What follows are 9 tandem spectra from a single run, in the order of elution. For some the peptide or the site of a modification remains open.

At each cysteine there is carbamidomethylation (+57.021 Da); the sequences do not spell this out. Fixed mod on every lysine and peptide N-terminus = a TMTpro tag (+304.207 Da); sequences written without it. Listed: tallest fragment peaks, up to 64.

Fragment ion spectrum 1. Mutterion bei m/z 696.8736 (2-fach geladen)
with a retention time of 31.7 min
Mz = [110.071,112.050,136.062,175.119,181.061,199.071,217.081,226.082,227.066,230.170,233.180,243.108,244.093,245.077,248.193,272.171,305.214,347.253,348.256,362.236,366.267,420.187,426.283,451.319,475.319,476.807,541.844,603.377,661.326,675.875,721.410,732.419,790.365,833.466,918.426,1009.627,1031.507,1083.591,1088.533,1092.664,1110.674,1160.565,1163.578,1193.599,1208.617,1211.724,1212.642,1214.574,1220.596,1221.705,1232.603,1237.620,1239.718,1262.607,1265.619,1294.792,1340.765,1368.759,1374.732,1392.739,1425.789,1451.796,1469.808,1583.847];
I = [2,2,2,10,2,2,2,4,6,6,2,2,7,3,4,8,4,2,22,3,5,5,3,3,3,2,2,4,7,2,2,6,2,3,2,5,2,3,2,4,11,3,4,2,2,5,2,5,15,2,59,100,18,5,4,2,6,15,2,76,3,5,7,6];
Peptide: GLQETQQER
Confidence: 90%
Molecular formula: C51[13C]7H98N16[15N]2O21; Protein: Neurosecretory protein VGF (Vgf, P20156); Residues: 353-361; Precursor neutral mass: 1391.733 Da; Order not shown by the fragments: Q6-E8
Ion assignments:
m/z 175.119: y1
m/z 305.214: whole tag
m/z 362.236: b1
m/z 475.319: b2
m/z 603.377: b3
m/z 661.326: y5
m/z 732.419: b4
m/z 790.365: y6
m/z 833.466: b5
m/z 918.426: y7
m/z 1031.507: y8
m/z 1392.739: parent

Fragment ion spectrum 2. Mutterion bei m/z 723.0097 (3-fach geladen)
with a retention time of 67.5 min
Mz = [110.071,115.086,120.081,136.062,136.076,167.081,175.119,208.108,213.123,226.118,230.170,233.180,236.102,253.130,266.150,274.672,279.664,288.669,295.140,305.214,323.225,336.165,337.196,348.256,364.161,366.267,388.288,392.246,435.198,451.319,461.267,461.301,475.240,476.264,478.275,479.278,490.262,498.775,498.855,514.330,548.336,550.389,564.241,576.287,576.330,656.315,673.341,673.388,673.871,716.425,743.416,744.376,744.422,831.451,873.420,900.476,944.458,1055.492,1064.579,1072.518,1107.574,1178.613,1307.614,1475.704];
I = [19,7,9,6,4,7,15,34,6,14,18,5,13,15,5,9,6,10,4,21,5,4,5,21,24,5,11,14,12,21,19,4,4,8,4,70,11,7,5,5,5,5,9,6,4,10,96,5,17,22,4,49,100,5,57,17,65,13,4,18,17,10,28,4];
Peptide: SSPPASS(+79.97)PQAEAPTGGWR
Confidence: 98%
Molecular formula: C84[13C]7H141N24[15N]2O33P; Protein: G protein-coupled receptor kinase (Grk6, A0ABK0L927); Residues: 572-589; Precursor neutral mass: 2166.007 Da; Order not shown by the fragments: S7-P8, G15-W17
Ion assignments:
m/z 175.119: y1
m/z 226.118: internal-PQ
m/z 266.150: internal-PPA
m/z 305.214: whole tag
m/z 392.246: b1
m/z 461.267: b2-H2O
m/z 475.240: y4
m/z 479.278: b2
m/z 548.336: a3
m/z 576.287: y5
m/z 576.330: b3
m/z 656.315: y6-NH3
m/z 673.341: y6
m/z 673.388: b4
m/z 716.425: a5
m/z 744.376: y7
m/z 744.422: b5
m/z 831.451: b6
m/z 873.420: y8
m/z 900.476: b7-H3PO4
m/z 944.458: y9
m/z 1055.492: y10-NH3
m/z 1072.518: y10

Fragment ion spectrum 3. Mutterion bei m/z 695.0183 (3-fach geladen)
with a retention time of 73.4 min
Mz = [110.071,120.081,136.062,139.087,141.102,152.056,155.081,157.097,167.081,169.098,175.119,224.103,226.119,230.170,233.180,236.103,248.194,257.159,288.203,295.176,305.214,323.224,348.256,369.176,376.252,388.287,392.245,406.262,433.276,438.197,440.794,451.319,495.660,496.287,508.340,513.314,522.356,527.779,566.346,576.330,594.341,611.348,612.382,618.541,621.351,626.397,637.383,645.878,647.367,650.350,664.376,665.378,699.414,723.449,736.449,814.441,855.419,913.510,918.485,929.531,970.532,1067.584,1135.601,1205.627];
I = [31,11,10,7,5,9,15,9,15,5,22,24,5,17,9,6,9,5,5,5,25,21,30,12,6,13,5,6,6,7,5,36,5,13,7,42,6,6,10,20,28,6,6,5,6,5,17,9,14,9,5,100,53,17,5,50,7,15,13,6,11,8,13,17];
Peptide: TSTAPSS(+79.97)PGVDSVPLQR
Confidence: 75%
Lower-ranked matches: TSTAPS(+79.97)SPGVDSVPLQR (25%)
Protein: Catenin delta 2 (Ctnnd2, F1M787); Residues: 452-468; Precursor neutral mass: 2082.033 Da
Ion assignments (best match):
m/z 141.102: internal-AP-CO
m/z 155.081: internal-PG
m/z 157.097: internal-GV
m/z 169.098: internal-AP
m/z 175.119: y1
m/z 257.159: y4++
m/z 305.214: whole tag
m/z 369.176: internal-PGVD
m/z 406.262: b1
m/z 496.287: y4-NH3
m/z 513.314: y4
m/z 566.346: a3
m/z 576.330: b3-H2O
m/z 594.341: b3
m/z 612.382: y5
m/z 637.383: a4
m/z 647.367: b4-H2O
m/z 665.378: b4
m/z 699.414: y6
m/z 814.441: y7
m/z 913.510: y8
m/z 918.485: b7-H3PO4
m/z 970.532: y9
m/z 1067.584: y10

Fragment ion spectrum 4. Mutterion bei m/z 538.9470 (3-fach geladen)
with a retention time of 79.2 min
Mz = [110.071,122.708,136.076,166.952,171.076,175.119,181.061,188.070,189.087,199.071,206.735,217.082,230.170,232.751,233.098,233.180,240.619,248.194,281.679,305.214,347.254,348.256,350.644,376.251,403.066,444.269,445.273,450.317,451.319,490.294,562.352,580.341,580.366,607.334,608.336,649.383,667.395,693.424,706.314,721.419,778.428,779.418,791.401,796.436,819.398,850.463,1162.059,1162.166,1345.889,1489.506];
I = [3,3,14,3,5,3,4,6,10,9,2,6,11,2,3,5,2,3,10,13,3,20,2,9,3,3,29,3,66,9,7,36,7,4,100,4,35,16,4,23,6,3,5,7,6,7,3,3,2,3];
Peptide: AS(+79.97)YLESEK
Confidence: 99%
Molecular formula: C56[13C]14H114N11[15N]4O25P; Protein: Immunoglobulin superfamily containing leucine-rich repeat protein 2 (Islr2, M0R4G0); Residues: 650-657; Precursor neutral mass: 1613.819 Da; Order not shown by the fragments: S2-Y3
Ion assignments:
m/z 136.076: imm Y
m/z 189.087: internal-ES-CO
m/z 199.071: internal-ES-H2O
m/z 217.082: internal-ES
m/z 281.679: y2-H2O++
m/z 305.214: whole tag
m/z 348.256: a1
m/z 376.251: b1
m/z 445.273: b2-H3PO4
m/z 451.319: y1
m/z 562.352: y2-H2O
m/z 580.366: y2
m/z 608.336: b3-H3PO4
m/z 649.383: y3-H2O
m/z 667.395: y3
m/z 706.314: b3
m/z 721.419: b4-H3PO4
m/z 778.428: y4-H2O
m/z 779.418: y4-NH3
m/z 791.401: a4
m/z 796.436: y4
m/z 819.398: b4
m/z 850.463: b5-H3PO4

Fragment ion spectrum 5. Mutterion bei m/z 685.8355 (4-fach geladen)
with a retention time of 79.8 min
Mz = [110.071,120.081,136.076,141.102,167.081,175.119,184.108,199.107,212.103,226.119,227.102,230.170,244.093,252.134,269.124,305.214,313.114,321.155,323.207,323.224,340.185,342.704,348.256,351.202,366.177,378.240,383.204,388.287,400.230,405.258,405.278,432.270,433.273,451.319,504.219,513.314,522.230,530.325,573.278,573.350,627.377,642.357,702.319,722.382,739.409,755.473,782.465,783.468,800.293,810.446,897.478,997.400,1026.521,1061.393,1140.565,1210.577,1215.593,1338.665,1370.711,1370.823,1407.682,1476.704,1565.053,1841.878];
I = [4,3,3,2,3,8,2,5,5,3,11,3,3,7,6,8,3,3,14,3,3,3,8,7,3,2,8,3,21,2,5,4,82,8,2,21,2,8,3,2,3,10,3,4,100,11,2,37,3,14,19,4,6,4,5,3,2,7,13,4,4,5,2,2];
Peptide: QPPGVPNGPSS(+79.97)PTNESAPELPQR
Confidence: 90%
Lower-ranked matches: QPPGVPNGPS(+79.97)SPTNESAPELPQR (5%)
Molecular formula: C108[13C]7H184N31[15N]2O42P; Precursor neutral mass: 2739.313 Da; Order not shown by the fragments: G4-V5, P6-S11, P12-T13, P21-Q22
Ion assignments (best match):
m/z 175.119: y1
m/z 184.108: internal-PN-CO
m/z 199.107: internal-PT
m/z 212.103: internal-PN
m/z 226.119: internal-PQ
m/z 227.102: internal-PE
m/z 244.093: internal-NE
m/z 252.134: internal-PPG
m/z 269.124: internal-PNG
m/z 305.214: whole tag
m/z 340.185: internal-PEL
m/z 351.202: internal-PPGV
m/z 366.177: internal-PNGP
m/z 383.204: y3-NH3
m/z 400.230: y3
m/z 405.278: a1
m/z 433.273: b1
m/z 513.314: y4
m/z 530.325: b2
m/z 627.377: b3
m/z 642.357: y5
m/z 722.382: y6-NH3
m/z 739.409: y6
m/z 755.473: a5
m/z 783.468: b5
m/z 810.446: y7
m/z 897.478: y8
m/z 1026.521: y9
m/z 1140.565: y10
m/z 1338.665: y12
m/z 1407.682: y13-H3PO4

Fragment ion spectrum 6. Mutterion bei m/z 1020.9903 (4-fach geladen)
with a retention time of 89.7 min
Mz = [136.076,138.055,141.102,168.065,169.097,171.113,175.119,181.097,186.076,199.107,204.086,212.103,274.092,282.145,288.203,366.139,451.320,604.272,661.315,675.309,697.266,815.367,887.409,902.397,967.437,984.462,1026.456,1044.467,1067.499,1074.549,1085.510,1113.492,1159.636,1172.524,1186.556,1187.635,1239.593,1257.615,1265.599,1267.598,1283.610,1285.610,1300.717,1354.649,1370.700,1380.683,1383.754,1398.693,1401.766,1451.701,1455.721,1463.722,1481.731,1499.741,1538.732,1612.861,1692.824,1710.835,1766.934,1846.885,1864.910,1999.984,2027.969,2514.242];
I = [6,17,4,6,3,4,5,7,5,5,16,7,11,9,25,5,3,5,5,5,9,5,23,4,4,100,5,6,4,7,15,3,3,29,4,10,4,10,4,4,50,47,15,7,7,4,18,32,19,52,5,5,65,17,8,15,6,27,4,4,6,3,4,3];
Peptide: RGS(+79.97)ETEQLLTPNPGYGTQAGTSPAPTTPPEEEDLR
Confidence: 75%
Lower-ranked matches: RGSET(+79.97)EQLLTPNPGYGTQAGTSPAPTTPPEEEDLR (25%)
Protein: Mucolipin TRP cation channel 1 (Mcoln1, D3ZRF9); Residues: 8-42; Precursor neutral mass: 4079.932 Da
Ion assignments (best match):
m/z 136.076: imm Y
m/z 141.102: internal-PA-CO
m/z 169.097: internal-PA
m/z 171.113: internal-TP-CO
m/z 175.119: y1
m/z 181.097: internal-TP-H2O
m/z 199.107: internal-TP
m/z 212.103: internal-PN
m/z 288.203: y2
m/z 604.272: internal-PGYGTQ
m/z 661.315: y5
m/z 697.266: internal-PPEEED
m/z 887.409: y7
m/z 967.437: y8-NH3
m/z 984.462: y8
m/z 1026.456: b6-H2O
m/z 1044.467: b6
m/z 1067.499: y9-H2O
m/z 1074.549: b7-H3PO4
m/z 1085.510: y9
m/z 1172.524: b7
m/z 1186.556: y10
m/z 1187.635: b8-H3PO4
m/z 1257.615: a8
m/z 1265.599: y11-H2O
m/z 1267.598: b8-H2O
m/z 1283.610: y11
m/z 1285.610: b8
m/z 1300.717: b9-H3PO4
m/z 1354.649: y12
m/z 1370.700: a9
m/z 1380.683: b9-H2O
m/z 1398.693: b9
m/z 1401.766: b10-H3PO4
m/z 1451.701: y13
m/z 1481.731: b10-H2O
m/z 1499.741: b10
m/z 1538.732: y14
m/z 1612.861: b12-H3PO4
m/z 1692.824: b12-H2O
m/z 1710.835: b12
m/z 1766.934: b14-H3PO4
m/z 1846.885: b14-H2O
m/z 1864.910: b14
m/z 1999.984: a15
m/z 2027.969: b15

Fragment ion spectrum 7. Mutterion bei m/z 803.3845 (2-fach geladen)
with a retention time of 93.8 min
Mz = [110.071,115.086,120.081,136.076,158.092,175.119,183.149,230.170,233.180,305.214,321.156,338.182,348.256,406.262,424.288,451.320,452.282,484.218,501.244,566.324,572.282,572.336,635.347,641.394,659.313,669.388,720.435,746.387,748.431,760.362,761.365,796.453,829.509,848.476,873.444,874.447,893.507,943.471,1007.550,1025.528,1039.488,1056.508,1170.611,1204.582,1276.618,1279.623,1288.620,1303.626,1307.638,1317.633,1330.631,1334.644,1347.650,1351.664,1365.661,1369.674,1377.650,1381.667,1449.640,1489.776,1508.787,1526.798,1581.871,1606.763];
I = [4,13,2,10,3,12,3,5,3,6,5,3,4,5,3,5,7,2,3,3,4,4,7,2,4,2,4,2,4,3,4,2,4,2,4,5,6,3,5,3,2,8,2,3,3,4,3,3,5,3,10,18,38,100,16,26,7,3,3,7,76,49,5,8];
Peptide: FNS(+79.97)ITSAYYR
Confidence: 99%
Molecular formula: C64[13C]7H106N15[15N]2O23P; Protein: Ras-related protein Rab-12 (Rab12, P35284); Residues: 103-112; Precursor neutral mass: 1604.754 Da; Order not shown by the fragments: none
Ion assignments:
m/z 120.081: imm F
m/z 136.076: imm Y
m/z 158.092: y1-NH3
m/z 175.119: y1
m/z 305.214: whole tag
m/z 321.156: y2-NH3
m/z 338.182: y2
m/z 424.288: a1
m/z 452.282: b1
m/z 484.218: y3-NH3
m/z 501.244: y3
m/z 566.324: b2
m/z 572.282: y4
m/z 635.347: b3-H3PO4
m/z 659.313: y5
m/z 748.431: b4-H3PO4
m/z 760.362: y6
m/z 873.444: y7
m/z 1007.550: b7-H3PO4
m/z 1056.508: y9-H3PO4
m/z 1170.611: b8-H3PO4

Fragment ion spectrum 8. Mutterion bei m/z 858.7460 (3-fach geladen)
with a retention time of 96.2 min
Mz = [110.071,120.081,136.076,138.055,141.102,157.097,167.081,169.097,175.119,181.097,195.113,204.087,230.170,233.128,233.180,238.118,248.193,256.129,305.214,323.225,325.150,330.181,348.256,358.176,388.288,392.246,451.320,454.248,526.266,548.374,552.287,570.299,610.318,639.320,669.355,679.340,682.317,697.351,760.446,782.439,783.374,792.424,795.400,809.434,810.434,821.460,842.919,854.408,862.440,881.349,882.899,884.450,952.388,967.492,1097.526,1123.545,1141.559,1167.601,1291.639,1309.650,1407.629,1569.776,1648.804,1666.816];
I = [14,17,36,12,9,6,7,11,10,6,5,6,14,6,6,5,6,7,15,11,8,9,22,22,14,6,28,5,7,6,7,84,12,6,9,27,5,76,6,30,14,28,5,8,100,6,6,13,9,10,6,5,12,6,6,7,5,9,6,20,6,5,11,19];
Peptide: SMSSIPPYPASSLAGSS(+79.97)PPGSGR
Confidence: 95%
Molecular formula: C101[13C]7H174N27[15N]2O39PS; Precursor neutral mass: 2573.216 Da; Order not shown by the fragments: M2-S3, P6-Y8, P9-L13, G15-S17, P18-G22
Ion assignments:
m/z 136.076: imm Y
m/z 141.102: internal-PA-CO
m/z 169.097: internal-PA
m/z 175.119: y1
m/z 195.113: internal-PP
m/z 238.118: internal-PAS-H2O
m/z 256.129: internal-PAS
m/z 305.214: whole tag
m/z 358.176: internal-PPY
m/z 392.246: b1
m/z 526.266: internal-PPYPA
m/z 552.287: y6-H2O
m/z 570.299: y6
m/z 610.318: b3
m/z 639.320: y7-H3PO4
m/z 669.355: a4
m/z 679.340: b4-H2O
m/z 697.351: b4
m/z 782.439: a5
m/z 783.374: y9-H3PO4
m/z 792.424: b5-H2O
m/z 810.434: b5
m/z 854.408: y10-H3PO4
m/z 881.349: y9
m/z 882.899: y18++
m/z 952.388: y10
m/z 967.492: y11-H3PO4
m/z 1141.559: y13-H3PO4
m/z 1167.601: b8
m/z 1309.650: y15-H3PO4
m/z 1407.629: y15
m/z 1569.776: y17-H3PO4
m/z 1666.816: y18-H3PO4

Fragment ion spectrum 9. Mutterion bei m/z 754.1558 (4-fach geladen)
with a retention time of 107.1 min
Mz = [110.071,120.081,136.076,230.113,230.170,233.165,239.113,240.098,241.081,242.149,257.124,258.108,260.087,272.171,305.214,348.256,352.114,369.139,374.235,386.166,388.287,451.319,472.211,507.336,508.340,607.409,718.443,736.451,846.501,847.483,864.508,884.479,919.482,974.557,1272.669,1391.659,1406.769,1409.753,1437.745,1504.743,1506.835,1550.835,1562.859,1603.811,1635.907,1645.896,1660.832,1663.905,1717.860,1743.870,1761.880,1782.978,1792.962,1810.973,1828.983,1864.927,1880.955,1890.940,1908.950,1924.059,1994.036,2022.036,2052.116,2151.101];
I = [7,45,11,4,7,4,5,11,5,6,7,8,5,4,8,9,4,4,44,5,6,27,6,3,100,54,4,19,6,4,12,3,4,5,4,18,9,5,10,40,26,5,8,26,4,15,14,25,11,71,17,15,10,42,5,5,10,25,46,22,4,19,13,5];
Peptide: S(+79.97)PPGSARPQELVGTFIQQEVGK
Confidence: 98%
Molecular formula: C118[13C]14H216N31[15N]4O42P; Protein: Protein transport protein sec16 (Sec16a, A0A8I5ZTA3); Residues: 546-567; Precursor neutral mass: 3012.594 Da; Order not shown by the fragments: P2-E10
Ion assignments:
m/z 120.081: imm F
m/z 230.113: internal-QE-CO
m/z 240.098: internal-QE-H2O
m/z 242.149: internal-IQ
m/z 257.124: internal-QQ
m/z 258.108: internal-QE
m/z 305.214: whole tag
m/z 386.166: internal-QQE
m/z 451.319: y1
m/z 472.211: b1
m/z 508.340: y2
m/z 607.409: y3
m/z 718.443: y4-H2O
m/z 736.451: y4
m/z 846.501: y5-H2O
m/z 847.483: y5-NH3
m/z 864.508: y5
m/z 974.557: y6-H2O
m/z 1391.659: b10
m/z 1406.769: b11-H3PO4
m/z 1504.743: b11
m/z 1562.859: b13-H3PO4
m/z 1603.811: b12
m/z 1660.832: b13
m/z 1663.905: b14-H3PO4
m/z 1743.870: b14-H2O
m/z 1761.880: b14
m/z 1810.973: b15-H3PO4
m/z 1880.955: a15
m/z 1890.940: b15-H2O
m/z 1908.950: b15
m/z 1924.059: b16-H3PO4
m/z 1994.036: a16
m/z 2022.036: b16
m/z 2052.116: b17-H3PO4

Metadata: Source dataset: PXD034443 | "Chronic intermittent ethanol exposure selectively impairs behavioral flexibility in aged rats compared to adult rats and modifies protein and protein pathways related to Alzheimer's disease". Sample: Rattus norvegicus. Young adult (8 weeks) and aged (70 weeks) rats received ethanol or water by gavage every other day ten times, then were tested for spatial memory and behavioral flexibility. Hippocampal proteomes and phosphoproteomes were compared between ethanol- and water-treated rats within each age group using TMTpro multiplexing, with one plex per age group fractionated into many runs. The sample: material: hippocampus; time: aged (70 weeks old at start); extract: phosphopeptide enrichment; tmt mix: ethanol gavage and water gavage rats; fraction: 5. Proteolysis: trypsin. Mass spectrometer used: Q Exactive HF.